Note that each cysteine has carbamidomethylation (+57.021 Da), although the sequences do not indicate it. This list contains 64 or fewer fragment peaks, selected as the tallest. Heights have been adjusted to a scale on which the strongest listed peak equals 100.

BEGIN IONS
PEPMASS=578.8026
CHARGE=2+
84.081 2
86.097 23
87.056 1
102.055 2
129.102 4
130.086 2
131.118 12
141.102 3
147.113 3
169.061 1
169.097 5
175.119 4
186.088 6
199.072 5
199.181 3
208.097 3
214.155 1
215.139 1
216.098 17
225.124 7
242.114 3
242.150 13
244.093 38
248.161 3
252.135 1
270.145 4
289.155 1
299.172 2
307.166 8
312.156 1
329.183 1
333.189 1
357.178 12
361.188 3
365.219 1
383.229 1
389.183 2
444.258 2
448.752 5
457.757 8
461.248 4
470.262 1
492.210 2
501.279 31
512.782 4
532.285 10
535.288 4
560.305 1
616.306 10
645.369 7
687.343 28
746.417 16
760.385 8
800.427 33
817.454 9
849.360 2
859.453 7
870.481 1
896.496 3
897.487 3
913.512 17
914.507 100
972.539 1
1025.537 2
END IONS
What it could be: {"NEIILS(ph)FIK": 0.99}
PTMs: phosphorylation on S6
Precursor error: -3.0 ppm
Explained intensity: 38%
Measured neutral mass: 1155.591 Da
Stretches of unproven order: N1-E2, L5-I8
Ion assignments:
mz,ion
147.113,y1+
687.343,y5+
800.427,y6+
913.512,y7+
244.093,b2+
357.178,b3+
470.262,b4+
129.102,y1-H2O+
130.086,y1-NH3+
896.496,y7-NH3+
448.752,y7-NH3++
1025.537,y8-NH3+
512.782,y8-H2O++
87.056,a1+
216.098,a2+
329.183,a3+
84.081,imm(K-NH3)
86.097,imm(L/I)
102.055,imm(E)

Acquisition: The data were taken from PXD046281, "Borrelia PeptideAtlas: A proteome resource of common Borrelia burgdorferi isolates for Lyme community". Taxon: Borreliella burgdorferi. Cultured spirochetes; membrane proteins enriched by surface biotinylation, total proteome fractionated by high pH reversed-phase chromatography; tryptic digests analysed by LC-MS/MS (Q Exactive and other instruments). The sample: run type: fraction series; strain: B31-5A4; extract: total proteome, high pH reversed-phase fractionation; fraction: fraction 6.